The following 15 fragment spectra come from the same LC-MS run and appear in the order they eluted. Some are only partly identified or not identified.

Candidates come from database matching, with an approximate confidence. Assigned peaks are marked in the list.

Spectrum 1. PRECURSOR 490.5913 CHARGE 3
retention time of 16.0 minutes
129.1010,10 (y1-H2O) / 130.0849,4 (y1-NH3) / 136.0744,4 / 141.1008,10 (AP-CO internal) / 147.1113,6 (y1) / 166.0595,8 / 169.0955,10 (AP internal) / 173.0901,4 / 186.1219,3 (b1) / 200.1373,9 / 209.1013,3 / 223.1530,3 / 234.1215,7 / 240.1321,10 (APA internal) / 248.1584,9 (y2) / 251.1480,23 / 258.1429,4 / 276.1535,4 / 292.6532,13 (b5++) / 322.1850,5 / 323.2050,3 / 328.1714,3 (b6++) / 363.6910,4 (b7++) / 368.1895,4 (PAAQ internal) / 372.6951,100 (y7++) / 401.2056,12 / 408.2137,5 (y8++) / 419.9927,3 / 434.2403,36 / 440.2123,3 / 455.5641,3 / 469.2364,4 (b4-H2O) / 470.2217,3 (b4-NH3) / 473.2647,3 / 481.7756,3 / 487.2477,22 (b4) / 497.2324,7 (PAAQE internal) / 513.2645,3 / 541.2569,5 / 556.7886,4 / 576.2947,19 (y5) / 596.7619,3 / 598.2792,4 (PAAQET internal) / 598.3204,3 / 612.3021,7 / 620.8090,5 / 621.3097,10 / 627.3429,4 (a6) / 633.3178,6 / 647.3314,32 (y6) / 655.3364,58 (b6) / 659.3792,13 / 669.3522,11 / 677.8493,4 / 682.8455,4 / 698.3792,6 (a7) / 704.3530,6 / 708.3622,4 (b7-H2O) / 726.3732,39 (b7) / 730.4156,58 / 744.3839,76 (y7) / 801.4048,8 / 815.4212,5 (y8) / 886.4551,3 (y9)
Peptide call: (cam)-KTEAPAAPAAQETK
Estimated probability: 55%
Close rivals: K(cam)TEAPAAPAAQETK (15%)

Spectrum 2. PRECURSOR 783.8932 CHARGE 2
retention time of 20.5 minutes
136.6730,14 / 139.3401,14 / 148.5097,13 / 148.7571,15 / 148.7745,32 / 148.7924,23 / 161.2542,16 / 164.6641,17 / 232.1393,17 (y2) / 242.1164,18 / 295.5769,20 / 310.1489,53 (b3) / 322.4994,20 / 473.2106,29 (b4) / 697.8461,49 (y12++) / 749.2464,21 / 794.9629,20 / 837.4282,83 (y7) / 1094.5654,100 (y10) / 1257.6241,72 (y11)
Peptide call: TAHYGSLPQK(fo)SHGR
Estimated probability: 35%
Close rivals: none

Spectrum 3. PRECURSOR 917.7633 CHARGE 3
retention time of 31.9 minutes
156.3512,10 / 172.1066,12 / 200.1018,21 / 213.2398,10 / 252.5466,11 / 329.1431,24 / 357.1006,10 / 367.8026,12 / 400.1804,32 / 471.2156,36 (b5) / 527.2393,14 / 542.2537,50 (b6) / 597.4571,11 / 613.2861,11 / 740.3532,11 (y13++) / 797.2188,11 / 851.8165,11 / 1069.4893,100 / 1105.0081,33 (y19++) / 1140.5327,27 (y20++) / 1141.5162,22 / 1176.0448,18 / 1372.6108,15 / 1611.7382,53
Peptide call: QDGAVAMEMQPLKSAEGGEMEEREK picked at isotope +1
Estimated probability: 60%
Close rivals: none

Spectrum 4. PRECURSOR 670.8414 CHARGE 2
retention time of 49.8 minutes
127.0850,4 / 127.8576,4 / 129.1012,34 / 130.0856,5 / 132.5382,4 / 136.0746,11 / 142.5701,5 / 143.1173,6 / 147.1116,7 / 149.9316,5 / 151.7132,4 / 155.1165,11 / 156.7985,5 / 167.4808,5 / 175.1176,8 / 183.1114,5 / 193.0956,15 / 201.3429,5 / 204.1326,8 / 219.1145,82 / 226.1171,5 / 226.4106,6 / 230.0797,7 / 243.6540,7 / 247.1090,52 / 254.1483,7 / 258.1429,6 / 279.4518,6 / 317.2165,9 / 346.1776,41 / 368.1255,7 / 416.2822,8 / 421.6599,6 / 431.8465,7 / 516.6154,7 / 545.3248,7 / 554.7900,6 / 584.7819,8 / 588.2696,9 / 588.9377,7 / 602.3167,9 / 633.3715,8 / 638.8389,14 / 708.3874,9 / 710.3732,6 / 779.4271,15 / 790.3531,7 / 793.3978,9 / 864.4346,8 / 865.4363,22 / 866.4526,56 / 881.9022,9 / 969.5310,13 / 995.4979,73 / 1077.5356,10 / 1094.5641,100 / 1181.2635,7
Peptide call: not identified

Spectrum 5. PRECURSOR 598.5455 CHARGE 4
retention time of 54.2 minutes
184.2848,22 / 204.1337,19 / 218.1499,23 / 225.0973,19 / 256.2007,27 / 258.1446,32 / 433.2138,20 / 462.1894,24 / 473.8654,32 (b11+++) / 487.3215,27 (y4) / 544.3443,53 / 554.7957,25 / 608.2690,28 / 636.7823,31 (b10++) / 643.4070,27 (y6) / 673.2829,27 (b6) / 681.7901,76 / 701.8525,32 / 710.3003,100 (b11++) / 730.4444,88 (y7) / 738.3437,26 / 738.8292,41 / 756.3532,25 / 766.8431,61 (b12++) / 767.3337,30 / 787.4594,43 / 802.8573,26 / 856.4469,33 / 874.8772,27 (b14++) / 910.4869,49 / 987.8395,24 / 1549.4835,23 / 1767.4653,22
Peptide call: TREGNDLYH(cam)EM(ox)IESGVINLK
Estimated probability: 25%
Close rivals: TREGNDLYHE(cam)M(ox)IESGVINLK (5%)

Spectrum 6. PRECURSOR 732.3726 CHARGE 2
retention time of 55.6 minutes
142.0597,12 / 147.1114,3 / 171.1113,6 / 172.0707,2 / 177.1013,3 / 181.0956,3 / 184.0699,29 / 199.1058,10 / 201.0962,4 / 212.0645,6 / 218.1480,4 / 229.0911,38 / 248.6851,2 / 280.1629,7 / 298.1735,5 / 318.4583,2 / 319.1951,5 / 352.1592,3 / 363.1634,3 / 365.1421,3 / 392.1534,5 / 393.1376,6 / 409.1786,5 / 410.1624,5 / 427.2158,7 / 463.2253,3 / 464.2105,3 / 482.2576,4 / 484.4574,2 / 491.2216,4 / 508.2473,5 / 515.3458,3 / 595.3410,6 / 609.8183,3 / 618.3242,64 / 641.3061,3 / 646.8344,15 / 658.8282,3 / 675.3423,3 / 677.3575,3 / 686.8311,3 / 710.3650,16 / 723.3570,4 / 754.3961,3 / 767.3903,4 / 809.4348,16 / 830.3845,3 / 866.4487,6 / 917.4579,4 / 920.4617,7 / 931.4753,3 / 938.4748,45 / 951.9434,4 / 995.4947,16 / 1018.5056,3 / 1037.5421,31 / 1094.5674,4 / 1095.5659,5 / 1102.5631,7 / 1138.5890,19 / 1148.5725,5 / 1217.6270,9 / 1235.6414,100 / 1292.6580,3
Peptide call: unknown

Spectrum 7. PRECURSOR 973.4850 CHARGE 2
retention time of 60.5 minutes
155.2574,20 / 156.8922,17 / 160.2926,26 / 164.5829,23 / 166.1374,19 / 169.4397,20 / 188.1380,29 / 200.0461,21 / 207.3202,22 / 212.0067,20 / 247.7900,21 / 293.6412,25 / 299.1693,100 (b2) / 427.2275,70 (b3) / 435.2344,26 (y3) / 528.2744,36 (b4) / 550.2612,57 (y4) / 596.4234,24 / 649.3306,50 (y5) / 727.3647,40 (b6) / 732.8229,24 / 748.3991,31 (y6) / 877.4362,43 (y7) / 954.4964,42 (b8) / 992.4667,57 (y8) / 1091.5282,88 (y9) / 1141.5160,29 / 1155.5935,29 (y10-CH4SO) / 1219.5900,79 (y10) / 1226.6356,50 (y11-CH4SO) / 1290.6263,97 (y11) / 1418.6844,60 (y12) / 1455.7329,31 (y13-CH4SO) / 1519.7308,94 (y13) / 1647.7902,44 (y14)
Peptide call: (cam)-LQQTQAQVDEVVDIM(ox)R
Estimated probability: 75%
Close rivals: none

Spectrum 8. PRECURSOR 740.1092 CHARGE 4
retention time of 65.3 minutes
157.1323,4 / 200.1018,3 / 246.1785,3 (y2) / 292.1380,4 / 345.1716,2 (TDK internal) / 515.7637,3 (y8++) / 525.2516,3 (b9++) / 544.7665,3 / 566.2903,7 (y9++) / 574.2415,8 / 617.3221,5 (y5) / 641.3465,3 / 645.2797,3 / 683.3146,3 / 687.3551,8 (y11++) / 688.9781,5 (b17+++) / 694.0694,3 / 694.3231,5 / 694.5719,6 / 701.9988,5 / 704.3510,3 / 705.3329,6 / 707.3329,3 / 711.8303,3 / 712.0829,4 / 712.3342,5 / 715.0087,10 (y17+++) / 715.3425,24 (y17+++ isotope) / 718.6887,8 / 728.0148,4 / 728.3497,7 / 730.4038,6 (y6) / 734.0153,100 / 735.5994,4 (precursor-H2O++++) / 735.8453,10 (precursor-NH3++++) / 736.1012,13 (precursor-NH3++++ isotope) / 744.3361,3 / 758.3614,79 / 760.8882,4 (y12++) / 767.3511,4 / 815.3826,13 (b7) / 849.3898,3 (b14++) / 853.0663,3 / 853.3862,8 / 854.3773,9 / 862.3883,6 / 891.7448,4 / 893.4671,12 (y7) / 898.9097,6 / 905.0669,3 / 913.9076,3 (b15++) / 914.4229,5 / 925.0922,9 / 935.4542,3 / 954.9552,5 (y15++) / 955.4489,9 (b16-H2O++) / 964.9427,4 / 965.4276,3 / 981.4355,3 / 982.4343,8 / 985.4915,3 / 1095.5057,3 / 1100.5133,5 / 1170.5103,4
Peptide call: (cam)-LATDKNDPHLC(cam)DFIETHYLNEQVK
Estimated probability: 50%
Close rivals: LATDKNDPH(cam)LC(cam)DFIETHYLNEQVK (15%)

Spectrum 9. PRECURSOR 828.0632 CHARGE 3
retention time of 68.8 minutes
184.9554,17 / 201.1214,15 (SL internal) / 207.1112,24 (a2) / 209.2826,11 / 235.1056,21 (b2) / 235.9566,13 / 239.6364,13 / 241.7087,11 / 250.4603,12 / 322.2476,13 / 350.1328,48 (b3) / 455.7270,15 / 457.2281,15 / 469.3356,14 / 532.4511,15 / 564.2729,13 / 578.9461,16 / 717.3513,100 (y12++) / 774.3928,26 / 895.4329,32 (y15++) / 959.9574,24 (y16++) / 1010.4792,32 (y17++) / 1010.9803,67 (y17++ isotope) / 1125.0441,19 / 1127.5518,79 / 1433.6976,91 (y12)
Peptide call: YADLTEDQLPSC(cam)ESLK(cam)DTIAR
Estimated probability: 15%
Close rivals: YADLTEDQLPSC(cam)ESLKD(cam)TIAR (15%); YADLTEDQLPSC(cam)E(cam)SLKDTIAR (10%)

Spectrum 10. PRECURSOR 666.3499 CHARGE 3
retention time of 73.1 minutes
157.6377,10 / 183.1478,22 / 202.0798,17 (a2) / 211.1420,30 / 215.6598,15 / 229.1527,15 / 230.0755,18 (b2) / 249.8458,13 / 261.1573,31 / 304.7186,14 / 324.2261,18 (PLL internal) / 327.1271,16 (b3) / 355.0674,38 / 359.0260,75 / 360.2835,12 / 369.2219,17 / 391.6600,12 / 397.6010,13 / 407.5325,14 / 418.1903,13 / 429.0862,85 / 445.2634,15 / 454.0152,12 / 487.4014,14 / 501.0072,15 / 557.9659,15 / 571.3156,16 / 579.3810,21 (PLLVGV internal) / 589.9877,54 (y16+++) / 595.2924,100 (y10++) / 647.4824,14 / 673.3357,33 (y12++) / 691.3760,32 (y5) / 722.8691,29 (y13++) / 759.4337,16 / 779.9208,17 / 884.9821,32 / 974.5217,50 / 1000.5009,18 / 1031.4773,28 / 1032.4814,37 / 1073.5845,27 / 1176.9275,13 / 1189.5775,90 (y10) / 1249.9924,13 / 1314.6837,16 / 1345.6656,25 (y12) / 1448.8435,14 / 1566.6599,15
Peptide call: NDPLLVGVPASENPFK(cam)DK
Estimated probability: 20%
Close rivals: NDPLLVGVPASENPFKD(cam)K (15%)

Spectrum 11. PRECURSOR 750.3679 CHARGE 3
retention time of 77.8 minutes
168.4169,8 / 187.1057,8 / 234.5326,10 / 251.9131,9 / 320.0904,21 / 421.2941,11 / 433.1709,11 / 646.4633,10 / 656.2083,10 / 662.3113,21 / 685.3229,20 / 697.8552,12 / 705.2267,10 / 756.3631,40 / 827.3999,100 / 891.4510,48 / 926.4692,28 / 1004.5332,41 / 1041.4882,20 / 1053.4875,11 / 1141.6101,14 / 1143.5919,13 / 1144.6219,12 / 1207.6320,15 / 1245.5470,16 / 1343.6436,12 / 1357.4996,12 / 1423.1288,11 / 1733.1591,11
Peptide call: no peptide assigned

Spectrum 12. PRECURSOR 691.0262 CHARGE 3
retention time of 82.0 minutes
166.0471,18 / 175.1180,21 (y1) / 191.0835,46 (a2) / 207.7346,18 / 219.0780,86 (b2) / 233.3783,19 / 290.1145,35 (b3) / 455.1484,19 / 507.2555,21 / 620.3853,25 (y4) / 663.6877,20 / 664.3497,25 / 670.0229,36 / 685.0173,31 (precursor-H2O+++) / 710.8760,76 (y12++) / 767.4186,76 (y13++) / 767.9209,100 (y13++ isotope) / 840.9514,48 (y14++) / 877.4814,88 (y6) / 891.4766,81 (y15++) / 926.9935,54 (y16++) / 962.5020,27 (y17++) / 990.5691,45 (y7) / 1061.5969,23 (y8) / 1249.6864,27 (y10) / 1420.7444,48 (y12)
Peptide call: M(ox)AATFIGNSTAIQELFK(cam)R
Estimated probability: 70%
Close rivals: none

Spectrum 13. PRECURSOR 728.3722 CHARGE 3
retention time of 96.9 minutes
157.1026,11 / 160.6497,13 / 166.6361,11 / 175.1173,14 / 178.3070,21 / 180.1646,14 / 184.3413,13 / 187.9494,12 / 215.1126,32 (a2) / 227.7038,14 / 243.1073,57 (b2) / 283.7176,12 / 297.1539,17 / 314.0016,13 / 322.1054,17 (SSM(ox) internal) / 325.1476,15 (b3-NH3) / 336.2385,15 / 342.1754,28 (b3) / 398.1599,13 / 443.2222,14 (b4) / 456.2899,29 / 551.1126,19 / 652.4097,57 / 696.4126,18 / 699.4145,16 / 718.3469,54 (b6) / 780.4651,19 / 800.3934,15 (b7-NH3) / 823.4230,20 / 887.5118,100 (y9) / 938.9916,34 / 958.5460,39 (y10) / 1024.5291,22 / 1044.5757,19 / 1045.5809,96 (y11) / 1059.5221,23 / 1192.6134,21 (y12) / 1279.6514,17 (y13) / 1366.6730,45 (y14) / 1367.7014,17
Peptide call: (cam)-NAVTQFVSSM(ox)SASADVLALAK
Estimated probability: 65%
Close rivals: none

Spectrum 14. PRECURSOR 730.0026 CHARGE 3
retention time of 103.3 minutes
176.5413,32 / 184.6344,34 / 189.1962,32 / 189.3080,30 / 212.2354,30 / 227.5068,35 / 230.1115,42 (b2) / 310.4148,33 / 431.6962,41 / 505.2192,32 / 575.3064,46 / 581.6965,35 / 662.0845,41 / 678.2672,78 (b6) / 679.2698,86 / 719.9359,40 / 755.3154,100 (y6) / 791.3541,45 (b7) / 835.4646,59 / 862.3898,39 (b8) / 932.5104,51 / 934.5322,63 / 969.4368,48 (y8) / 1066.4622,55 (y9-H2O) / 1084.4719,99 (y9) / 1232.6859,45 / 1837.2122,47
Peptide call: (cam)-TAFDDAIAELDTLNEDSYK
Estimated probability: 30%
Close rivals: none

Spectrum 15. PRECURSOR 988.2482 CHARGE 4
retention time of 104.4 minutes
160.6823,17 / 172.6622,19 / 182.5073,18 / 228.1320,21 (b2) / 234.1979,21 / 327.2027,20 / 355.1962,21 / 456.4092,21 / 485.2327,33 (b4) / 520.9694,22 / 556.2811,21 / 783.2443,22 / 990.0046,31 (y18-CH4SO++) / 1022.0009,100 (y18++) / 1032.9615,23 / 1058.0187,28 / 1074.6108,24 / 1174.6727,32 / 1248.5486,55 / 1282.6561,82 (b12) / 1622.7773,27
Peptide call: (cam)-VAEQVGIDKGDIPDLTQAPSSLM(ox)ETLEQHLNTLEGK
Estimated probability: 30%
Close rivals: none

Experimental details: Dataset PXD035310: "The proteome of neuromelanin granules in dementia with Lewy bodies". The sample material stems from Homo sapiens. Exploratory study of the proteome of neuromelanin granules and the surrounding substantia nigra tissue, isolated by laser microdissection from post-mortem brains of dementia with Lewy bodies cases and healthy controls. Global label-free data-dependent proteomics was validated by targeted parallel reaction monitoring. The digest was prepared with trypsin. Instrument used: Orbitrap Fusion Lumos. Fragmentation used: HCD.